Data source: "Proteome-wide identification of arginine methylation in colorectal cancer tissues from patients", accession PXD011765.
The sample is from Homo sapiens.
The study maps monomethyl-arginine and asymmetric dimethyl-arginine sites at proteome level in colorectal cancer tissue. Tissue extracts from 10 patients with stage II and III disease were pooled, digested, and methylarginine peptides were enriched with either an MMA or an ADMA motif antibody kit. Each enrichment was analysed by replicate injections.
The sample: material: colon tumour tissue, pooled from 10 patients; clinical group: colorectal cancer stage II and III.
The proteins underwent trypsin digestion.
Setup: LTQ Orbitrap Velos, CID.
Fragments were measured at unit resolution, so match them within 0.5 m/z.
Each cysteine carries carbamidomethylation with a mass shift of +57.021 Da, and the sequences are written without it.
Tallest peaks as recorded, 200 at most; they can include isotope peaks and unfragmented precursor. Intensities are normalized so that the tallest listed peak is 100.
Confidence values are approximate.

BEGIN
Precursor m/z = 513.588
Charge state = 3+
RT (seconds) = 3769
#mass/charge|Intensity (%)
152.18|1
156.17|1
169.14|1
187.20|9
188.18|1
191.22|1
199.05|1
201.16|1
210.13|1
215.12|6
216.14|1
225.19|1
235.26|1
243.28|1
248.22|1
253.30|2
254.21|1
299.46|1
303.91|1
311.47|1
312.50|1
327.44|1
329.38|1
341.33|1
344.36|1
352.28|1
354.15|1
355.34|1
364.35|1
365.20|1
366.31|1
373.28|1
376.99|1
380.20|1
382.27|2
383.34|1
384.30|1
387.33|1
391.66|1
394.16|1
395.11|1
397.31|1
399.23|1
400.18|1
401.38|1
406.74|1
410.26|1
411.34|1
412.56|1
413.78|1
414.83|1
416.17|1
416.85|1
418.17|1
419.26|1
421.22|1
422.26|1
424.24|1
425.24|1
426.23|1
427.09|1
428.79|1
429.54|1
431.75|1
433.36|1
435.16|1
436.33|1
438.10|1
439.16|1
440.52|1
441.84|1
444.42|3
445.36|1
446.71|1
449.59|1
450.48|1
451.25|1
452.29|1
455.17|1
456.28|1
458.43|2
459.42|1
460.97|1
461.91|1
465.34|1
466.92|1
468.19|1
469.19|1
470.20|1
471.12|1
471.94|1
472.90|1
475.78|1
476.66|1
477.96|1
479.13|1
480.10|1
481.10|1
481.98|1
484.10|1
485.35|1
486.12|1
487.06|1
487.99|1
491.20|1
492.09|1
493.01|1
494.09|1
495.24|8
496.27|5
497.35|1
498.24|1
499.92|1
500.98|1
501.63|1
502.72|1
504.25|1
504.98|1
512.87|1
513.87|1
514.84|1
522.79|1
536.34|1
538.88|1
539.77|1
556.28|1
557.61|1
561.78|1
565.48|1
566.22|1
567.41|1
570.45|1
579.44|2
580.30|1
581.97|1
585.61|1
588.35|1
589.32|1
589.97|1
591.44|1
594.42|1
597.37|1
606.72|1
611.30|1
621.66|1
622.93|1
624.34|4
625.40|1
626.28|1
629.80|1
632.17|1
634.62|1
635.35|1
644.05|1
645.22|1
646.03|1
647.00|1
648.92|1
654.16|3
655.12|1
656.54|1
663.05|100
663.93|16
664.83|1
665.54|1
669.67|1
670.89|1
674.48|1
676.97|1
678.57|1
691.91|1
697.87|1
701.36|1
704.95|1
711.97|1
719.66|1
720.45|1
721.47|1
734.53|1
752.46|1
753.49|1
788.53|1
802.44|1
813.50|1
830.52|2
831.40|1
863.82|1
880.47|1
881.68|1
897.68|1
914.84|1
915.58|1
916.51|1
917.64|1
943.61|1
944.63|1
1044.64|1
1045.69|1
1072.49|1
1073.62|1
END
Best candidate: TIFKDFYELEPH (confident, 99%)
PTMs: none
Intensity explained: 55%
Cleavages seen: 3 of 11
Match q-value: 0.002
Peptide ends: one end was not made by the enzyme
Order not shown by the fragments: T1-I2, F3-Y7, L9-H12
Assigned peaks:
663.05: y10++
187.20: a2
495.24: y4
215.12: b2
624.34: y5
654.16: y10-H2O++
458.43: b7++
625.40: y5 13C